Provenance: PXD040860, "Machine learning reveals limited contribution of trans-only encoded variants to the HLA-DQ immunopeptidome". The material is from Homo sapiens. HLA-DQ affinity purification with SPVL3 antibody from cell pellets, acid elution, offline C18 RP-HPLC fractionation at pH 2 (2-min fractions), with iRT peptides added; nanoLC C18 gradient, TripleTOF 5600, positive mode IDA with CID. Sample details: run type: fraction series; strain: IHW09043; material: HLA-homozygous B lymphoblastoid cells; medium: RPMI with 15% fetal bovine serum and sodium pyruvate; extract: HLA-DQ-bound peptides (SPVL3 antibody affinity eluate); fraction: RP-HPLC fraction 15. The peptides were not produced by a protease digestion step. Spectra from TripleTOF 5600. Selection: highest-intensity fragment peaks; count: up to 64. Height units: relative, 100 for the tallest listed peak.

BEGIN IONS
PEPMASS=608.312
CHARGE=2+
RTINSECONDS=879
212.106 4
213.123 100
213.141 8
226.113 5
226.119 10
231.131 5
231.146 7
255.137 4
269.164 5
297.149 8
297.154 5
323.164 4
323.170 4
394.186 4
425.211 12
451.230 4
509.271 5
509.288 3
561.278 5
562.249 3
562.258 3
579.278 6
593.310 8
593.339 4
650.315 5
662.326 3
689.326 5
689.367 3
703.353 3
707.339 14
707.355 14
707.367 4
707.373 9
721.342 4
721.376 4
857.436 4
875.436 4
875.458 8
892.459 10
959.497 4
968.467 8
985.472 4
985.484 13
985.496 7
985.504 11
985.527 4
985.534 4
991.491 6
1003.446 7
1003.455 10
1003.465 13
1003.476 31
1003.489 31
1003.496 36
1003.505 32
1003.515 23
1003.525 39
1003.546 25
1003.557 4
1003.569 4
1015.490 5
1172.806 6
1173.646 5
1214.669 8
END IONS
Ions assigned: 212.11 (b3+); 213.12 (y2+); 226.12 (int. PGA); 297.15 (int. AQP); 323.17 (y3-H2O+); 425.21 (int. QPAQ); 451.23 (b6+); 509.27 (y5+); 561.28 (b8-H2O+); 875.44 (b11+); 985.48 (b12-H2O+); 1003.50 (b12+)
Possible identities:
- GPGAPAGAQPAQPP (90%)
Modified residues: none; Formula: C53H82N16O17; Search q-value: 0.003; Protein match: Mothers against decapentaplegic homolog 7 (SMAD7, O15105); Location: 137-150; Protein's organism: Homo sapiens; Residues the ladder does not order: G1-G3, A4-A6, G7-Q9, P10-A11